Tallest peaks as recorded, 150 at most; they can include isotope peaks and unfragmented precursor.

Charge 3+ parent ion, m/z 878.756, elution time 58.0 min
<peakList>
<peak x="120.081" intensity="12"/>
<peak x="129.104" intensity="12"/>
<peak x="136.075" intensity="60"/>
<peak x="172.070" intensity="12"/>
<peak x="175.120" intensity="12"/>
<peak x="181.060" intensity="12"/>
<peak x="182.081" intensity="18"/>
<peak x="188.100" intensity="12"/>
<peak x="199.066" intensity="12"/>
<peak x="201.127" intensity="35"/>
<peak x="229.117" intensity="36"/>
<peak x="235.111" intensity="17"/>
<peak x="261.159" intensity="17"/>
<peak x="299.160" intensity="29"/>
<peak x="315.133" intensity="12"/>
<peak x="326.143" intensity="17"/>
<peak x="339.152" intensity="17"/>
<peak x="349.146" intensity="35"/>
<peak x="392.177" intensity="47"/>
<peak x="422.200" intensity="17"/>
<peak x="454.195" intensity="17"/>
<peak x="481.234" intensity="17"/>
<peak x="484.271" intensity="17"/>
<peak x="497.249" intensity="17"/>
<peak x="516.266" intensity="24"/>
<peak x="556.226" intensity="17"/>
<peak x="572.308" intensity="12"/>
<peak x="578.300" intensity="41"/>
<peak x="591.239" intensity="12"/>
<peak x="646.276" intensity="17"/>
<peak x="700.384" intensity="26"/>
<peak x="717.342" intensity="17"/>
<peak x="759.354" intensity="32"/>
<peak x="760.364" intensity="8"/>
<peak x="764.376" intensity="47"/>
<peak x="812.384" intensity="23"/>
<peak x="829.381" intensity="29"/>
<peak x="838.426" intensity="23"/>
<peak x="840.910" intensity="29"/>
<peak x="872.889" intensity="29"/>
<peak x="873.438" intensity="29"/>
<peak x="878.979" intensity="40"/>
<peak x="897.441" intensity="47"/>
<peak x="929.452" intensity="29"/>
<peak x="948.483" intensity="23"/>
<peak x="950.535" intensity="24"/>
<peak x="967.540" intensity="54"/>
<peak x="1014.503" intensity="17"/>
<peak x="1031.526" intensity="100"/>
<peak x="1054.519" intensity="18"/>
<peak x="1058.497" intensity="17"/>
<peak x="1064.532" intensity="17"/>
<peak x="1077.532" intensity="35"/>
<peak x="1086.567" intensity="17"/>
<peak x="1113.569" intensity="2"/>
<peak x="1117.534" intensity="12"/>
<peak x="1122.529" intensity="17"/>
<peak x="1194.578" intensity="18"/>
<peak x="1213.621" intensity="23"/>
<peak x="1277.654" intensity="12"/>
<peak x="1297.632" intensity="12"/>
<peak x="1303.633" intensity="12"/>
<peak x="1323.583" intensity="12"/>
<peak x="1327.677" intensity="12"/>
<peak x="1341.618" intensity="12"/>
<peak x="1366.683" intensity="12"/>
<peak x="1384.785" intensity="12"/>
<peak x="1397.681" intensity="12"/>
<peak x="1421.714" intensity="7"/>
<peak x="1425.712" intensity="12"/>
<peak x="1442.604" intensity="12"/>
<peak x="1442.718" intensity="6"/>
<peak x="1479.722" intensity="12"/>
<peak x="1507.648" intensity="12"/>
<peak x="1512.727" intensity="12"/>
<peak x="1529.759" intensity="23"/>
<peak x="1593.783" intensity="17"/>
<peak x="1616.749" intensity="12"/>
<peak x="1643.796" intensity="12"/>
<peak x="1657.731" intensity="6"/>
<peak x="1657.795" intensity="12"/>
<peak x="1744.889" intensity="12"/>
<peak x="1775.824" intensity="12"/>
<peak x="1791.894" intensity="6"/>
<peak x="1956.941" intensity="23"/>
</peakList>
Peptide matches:
  DLYANTVLSGGTTM(ox)YPGIADRM(ox)QK [0.99]
Mods: oxidation on M14 and oxidation on M22
Formula: C112H180N30O39S2
Monoisotopic mass: 2633.2465 Da
Matched intensity: 45%
Cleavages seen: 12 of 23
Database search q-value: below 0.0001
Precursor neutral mass: 2633.246 Da
Fragment assignments: 1031.526 y9, 136.075 imm. Y, 392.177 b3, 764.376 y6, 897.441 y17-CH4SO++, 578.300 y4, 229.117 b2, 201.127 a2, 349.146 int. YAN, 1077.532 y20-H2O++, 759.354 b7-H2O, 872.889 y16++, 929.452 y17++, 829.381 y15++, 873.438 b8-NH3, 516.266 y9++, 1956.941 y18, 1194.578 y10, 422.200 y3, 1014.503 y9-NH3, 1323.583 y11-H2O, 1341.618 y11, 1479.722 y13-CH4SO, 1657.795 y15, 760.364 b7-H2O iso1

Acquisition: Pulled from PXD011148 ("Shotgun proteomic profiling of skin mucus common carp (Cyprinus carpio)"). The sample was taken from Cyprinus carpio. Conditions of this sample: material: skin mucus; treatment: non-exposed control; group: non-exposed control. Proteolysis: trypsin. The mass spectrometer was TripleTOF 5600.